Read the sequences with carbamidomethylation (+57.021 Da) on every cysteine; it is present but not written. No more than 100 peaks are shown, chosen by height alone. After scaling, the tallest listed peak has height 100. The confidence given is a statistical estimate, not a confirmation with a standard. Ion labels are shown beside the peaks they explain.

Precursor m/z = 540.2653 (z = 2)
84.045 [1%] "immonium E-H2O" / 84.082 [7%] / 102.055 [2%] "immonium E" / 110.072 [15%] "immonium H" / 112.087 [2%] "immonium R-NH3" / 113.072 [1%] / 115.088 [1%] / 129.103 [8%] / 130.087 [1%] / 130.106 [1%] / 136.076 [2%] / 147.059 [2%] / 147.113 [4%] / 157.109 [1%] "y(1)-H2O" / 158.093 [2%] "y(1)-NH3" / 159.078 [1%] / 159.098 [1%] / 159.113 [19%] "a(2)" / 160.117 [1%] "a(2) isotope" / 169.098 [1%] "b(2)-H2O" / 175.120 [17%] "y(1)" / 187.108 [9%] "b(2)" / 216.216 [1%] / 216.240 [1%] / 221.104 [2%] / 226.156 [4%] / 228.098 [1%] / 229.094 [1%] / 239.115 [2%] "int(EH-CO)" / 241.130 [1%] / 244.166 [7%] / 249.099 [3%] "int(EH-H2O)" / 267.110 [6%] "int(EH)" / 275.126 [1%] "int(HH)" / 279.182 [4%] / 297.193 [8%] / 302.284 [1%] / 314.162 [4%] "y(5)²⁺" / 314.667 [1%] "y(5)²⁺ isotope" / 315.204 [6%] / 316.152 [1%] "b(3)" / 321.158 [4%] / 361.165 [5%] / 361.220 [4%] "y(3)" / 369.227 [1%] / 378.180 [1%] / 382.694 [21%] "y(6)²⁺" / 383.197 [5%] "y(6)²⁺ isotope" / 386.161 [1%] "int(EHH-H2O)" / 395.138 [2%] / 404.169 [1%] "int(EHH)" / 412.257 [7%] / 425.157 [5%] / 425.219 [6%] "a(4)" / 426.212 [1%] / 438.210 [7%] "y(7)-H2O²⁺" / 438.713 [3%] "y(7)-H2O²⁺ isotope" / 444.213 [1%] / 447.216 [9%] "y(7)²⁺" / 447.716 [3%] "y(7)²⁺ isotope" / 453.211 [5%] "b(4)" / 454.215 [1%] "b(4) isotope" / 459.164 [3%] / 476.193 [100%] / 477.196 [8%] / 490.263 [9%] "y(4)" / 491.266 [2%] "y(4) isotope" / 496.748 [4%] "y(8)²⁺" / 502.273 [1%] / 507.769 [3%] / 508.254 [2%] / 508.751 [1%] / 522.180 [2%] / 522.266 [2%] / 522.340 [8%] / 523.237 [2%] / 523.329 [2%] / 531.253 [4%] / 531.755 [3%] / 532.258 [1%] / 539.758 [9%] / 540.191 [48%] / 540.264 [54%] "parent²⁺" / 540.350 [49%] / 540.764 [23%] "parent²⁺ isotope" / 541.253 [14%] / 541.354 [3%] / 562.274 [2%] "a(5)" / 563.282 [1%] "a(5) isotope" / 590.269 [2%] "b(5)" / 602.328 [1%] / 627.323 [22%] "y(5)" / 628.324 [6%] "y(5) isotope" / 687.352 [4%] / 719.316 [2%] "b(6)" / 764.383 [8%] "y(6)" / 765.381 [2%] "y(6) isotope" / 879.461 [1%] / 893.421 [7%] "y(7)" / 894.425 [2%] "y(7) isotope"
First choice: SVEHHESVR (confident)
PTMs: none | Formula: C44H70N16O16 | Theoretical neutral mass: 1078.5156 Da | Precursor error: +0.4 ppm | Explained intensity: 45% | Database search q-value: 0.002 | From protein: K Homology domain-containing protein (Esi_0037_0044, D8LLL1) | Residues: 82-90 | Measured neutral mass: 1078.516 Da

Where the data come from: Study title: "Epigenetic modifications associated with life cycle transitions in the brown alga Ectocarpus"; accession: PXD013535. Organism(s): Ectocarpus siliculosus. Sample conditions: strain: Ec32; material: histones from isolated nuclei; extract: acid-extracted histones, SDS-PAGE gel band, protease digest. The sample was digested using trypsin. How were the spectra acquired? On Q Exactive HF-X, using HCD.